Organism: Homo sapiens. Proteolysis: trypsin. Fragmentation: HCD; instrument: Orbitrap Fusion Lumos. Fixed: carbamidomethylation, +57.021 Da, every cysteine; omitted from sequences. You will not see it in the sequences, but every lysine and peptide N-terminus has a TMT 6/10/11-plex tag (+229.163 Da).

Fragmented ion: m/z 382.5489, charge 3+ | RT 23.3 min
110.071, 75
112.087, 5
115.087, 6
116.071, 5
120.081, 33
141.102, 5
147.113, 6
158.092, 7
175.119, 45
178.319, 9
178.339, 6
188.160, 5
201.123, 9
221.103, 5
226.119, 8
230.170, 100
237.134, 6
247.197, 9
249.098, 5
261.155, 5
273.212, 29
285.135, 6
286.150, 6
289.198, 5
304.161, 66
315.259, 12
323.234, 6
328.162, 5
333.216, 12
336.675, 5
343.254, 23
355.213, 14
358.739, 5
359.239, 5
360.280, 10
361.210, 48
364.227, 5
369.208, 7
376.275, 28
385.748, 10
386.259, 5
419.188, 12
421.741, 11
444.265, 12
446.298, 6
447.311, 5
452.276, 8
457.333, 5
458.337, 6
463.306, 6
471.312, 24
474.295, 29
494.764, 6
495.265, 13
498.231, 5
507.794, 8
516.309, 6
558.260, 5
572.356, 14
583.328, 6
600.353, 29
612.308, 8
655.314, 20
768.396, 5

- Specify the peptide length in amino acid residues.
  The peptide is 7 residues long.

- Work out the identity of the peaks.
  - y1, 175.119
- y2, 304.161
- y3, 419.188
- y5^2+, 336.675
- b1, 361.210
- b2, 474.295
- b4^2+, 364.227
- b5^2+, 421.741
- y1-NH3, 158.092
- y2-H2O, 286.150
- y4-NH3, 558.260
- y5-NH3, 655.314
- y5-NH3^2+, 328.162
- y6-NH3, 768.396
- a1, 333.216
- a2, 446.298
- internal-PRDE, 498.231
- imm(R-NH3), 112.087
- tag ion, 230.170

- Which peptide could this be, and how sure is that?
  MLPRDER (confidence 0.95)

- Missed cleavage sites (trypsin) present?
  1 found, after R4.

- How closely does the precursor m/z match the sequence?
  Using the theoretical m/z of 382.5481, one obtains an error of +2.0 ppm.

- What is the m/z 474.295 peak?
  Peak at m/z 474.295, assigned b2: the first 2 residues (ML), charge 1+.

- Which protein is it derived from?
  Reticulocalbin-1 (RCN1, Q15293), residues 167 to 173.